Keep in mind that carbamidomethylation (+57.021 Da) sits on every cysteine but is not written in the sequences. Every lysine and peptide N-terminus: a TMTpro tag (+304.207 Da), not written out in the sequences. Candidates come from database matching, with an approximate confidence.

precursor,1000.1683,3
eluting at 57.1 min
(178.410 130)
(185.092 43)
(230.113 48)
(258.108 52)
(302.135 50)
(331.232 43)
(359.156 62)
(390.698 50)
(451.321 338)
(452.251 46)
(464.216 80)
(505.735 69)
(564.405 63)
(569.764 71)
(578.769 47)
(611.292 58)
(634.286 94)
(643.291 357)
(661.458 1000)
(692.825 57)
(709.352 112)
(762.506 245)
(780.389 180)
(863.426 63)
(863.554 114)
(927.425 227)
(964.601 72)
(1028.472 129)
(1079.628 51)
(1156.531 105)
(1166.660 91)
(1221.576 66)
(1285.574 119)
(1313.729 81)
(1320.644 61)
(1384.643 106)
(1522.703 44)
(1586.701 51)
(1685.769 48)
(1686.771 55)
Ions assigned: 451.321 [y1]; 564.405 [y2]; 661.458 [y3]; 331.232 [y3 2+]; 762.506 [y4]; 863.554 [y5]; 964.601 [y6]; 1079.628 [y7]; 1166.660 [y8]; 1313.729 [y9]; 452.251 [b1]; 709.352 [b3]; 780.389 [b4]; 927.425 [b5]; 1028.472 [b6]; 1156.531 [b7]; 1285.574 [b8]; 1384.643 [b9]; 1586.701 [b11]; 1685.769 [b12]; 863.426 [b5-CH4SO]; 1221.576 [b8-CH4SO]; 1320.644 [b9-CH4SO]; 1522.703 [b11-CH4SO]; 230.113 [TQ internal]; 258.108 [QE internal]; 302.135 [VSD internal]; 359.156 [TQE internal]; 1686.771 [b12 iso1]
Ranking: {"M(+15.99)QEAM(+15.99)TQEVSDVFSDTTTPIK": "firm, 99%"}
Mods: oxidation on M1 and oxidation on M5; Molecular formula: C115[13C]14H210N26[15N]4O46S2; Calculated monoisotopic mass: 2997.4808 Da; Matched intensity: 78%; Backbone bonds with an ion: 18 of 20; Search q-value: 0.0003; Neutral mass: 2997.483 Da; Order taken from the database: Q2-E3, S10-D11

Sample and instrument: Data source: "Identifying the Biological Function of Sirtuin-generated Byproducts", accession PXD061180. Organism: Homo sapiens. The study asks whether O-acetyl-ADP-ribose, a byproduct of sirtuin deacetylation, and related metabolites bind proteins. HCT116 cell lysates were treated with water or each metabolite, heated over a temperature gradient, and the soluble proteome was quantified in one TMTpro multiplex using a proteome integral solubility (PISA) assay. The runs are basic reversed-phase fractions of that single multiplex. The sample: strain: HCT116; material: cell lysate; extract: soluble fraction after 48-58 °C heat gradient; multiplexed treatments: water control, O-acetyl-ADP-ribose, ADP-ribose, nicotinamide, NAD, AMP (1 mM each). Peptides were produced with trypsin as the protease. Spectra from Orbitrap Fusion Lumos, fragmentation method HCD.